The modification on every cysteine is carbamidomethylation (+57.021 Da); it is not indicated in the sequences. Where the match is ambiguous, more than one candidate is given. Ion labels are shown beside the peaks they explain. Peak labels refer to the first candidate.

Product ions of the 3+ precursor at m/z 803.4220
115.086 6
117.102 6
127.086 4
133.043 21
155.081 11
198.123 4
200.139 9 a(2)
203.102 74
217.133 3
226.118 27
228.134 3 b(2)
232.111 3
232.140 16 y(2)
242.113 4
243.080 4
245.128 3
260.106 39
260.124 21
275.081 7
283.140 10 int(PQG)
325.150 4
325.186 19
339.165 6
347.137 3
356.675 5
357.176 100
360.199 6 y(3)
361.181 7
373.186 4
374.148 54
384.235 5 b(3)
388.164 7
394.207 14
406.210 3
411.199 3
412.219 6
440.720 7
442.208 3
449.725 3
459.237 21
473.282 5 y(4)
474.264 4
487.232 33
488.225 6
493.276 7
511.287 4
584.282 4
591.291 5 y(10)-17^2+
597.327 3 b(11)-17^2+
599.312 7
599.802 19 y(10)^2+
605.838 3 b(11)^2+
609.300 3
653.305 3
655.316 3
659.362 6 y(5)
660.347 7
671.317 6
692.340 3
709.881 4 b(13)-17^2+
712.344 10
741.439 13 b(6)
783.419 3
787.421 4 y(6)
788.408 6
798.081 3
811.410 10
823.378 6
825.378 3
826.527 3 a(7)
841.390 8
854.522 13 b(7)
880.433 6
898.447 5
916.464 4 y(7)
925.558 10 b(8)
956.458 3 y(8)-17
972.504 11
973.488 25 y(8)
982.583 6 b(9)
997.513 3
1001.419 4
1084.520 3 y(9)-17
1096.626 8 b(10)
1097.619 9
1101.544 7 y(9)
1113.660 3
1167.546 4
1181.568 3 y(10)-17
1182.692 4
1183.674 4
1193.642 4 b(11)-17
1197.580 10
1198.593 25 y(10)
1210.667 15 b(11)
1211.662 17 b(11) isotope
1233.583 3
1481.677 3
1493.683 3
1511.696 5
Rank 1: NLRPFLLAGNNPQGQ[Deamidated]QWLQGR
ID confidence: 25%
Next best: NLRPFLIAGNNPQGQ[Deamidated]QWLQGR, 25%; NLRPFLLAGNNPQGQQ[Deamidated]WLQGR, 25%; NLRPFLLAGNNPQGQQWLQ[Deamidated]GR, 15%
Observed mass: 2407.244 Da

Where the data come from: Recorded for this sample: organism: Brassica napus; material: rapeseed protein isolate; extract: alkaline extraction, acid precipitation, soluble at pH 7.2, ultrafiltration 3 kDa. Digest: trypsin. Recorded with HCD fragmentation (instrument: Orbitrap Exploris 480).